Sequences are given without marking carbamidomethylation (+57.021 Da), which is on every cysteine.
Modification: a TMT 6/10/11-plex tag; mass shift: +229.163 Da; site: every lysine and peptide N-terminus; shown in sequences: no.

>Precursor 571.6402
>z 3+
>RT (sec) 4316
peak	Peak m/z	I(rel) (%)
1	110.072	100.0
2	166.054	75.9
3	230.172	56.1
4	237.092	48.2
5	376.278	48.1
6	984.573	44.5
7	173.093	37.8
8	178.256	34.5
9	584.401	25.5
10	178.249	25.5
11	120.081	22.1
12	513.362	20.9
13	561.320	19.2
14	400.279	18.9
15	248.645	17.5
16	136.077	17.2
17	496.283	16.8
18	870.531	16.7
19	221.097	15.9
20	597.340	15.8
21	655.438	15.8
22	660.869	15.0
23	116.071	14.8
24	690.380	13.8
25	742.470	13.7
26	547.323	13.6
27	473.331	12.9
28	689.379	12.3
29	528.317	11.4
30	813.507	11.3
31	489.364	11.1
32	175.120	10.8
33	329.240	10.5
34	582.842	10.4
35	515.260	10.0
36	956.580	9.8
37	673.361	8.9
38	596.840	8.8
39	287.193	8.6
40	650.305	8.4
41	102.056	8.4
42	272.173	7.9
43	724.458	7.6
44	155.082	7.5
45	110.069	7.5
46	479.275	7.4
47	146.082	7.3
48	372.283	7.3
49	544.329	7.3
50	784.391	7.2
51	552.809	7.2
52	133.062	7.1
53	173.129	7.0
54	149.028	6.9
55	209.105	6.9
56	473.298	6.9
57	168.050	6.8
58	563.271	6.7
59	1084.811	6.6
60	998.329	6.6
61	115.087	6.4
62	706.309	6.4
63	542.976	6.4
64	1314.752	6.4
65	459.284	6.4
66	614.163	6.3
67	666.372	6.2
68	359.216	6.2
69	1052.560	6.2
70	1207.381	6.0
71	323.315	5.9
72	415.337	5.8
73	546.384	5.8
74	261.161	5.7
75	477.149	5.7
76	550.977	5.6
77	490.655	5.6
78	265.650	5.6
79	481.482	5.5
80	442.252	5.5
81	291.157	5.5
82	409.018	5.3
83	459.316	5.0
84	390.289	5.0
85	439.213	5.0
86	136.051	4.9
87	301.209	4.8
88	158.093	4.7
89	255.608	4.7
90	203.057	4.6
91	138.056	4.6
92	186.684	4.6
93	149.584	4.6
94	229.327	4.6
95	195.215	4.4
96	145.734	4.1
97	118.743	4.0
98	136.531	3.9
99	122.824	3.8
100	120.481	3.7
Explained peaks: {"y1": 166.05, "y2": 237.09, "b1": 287.19, "b2": 400.28, "b3": 513.36, "b4": 584.40, "b5": 655.44, "b6": 742.47, "b7": 813.51, "b8": 870.53, "b9": 984.57, "b10++": 561.32, "b11++": 596.84, "b12++": 660.87, "b13++": 689.38, "y1-CH4SO": 102.06, "y2-CH4SO": 173.09, "b6-H2O": 724.46, "b10-NH3++": 552.81, "a2": 372.28, "a9": 956.58, "immonium H": 110.07, "intact tag": 230.17}
Plausible peptides: {"GILAASAGNHAQGVAM(ox)": 0.99}
Mods: oxidation on M16
Monoisotopic mass: 1711.8878 Da
Error: +6.4 ppm
Explained intensity: 47%
Bond coverage: 15 of 15
Protein: threonine ammonia-lyase (Dhaf_1079, B8FZR5)
Location: 73-88
Peptide ends: one end was not made by the enzyme
Order not shown by the fragments: none

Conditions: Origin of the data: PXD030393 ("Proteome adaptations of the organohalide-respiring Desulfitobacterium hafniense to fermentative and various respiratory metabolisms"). Sample species: Desulfitobacterium hafniense DCB-2. Sample details: strain: DCB-2; material: cells; extract: OFF-Gel peptide fraction; fraction: 09. The peptides come from proteins digested with trypsin. Recorded with HCD fragmentation (instrument: Orbitrap Fusion Lumos).